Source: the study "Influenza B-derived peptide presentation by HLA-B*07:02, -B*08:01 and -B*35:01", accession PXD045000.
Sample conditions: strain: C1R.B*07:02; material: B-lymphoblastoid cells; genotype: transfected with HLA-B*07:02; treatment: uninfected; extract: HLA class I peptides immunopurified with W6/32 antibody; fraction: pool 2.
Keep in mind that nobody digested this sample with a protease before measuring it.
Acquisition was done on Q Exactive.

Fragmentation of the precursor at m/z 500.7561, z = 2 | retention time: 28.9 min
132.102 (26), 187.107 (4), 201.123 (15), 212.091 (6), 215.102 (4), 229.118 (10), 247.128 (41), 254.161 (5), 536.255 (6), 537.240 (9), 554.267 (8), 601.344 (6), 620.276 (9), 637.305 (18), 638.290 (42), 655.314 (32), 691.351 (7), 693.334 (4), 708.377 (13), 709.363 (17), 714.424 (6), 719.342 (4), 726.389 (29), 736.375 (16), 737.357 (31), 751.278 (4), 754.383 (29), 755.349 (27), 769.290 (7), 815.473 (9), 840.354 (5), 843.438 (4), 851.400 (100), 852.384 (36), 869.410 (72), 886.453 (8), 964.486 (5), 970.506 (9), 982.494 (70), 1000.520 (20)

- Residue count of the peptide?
  The peptide has 9 residues.

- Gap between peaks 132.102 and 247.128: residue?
  They sit 115.026 apart, and that matches aspartate (D) (residue mass 115.027).

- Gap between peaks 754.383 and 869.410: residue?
  Here the gap is 115.027, a match for aspartate (D) with its residue mass of 115.027.

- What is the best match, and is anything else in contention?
  QPRGDTVDL (99%)

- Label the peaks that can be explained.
  132.102 is y1; 187.107 is internal VD-CO; 201.123 is internal TV; 215.102 is internal VD; 229.118 is y2-H2O; 247.128 is y2; 254.161 is internal PR; 536.255 is b5-H2O; 537.240 is b5-NH3; 554.267 is b5; 637.305 is b6-H2O; 638.290 is b6-NH3; 655.314 is b6; 726.389 is a7; 736.375 is b7-H2O; 737.357 is b7-NH3; 754.383 is b7; 851.400 is b8-H2O; 852.384 is b8-NH3; 869.410 is b8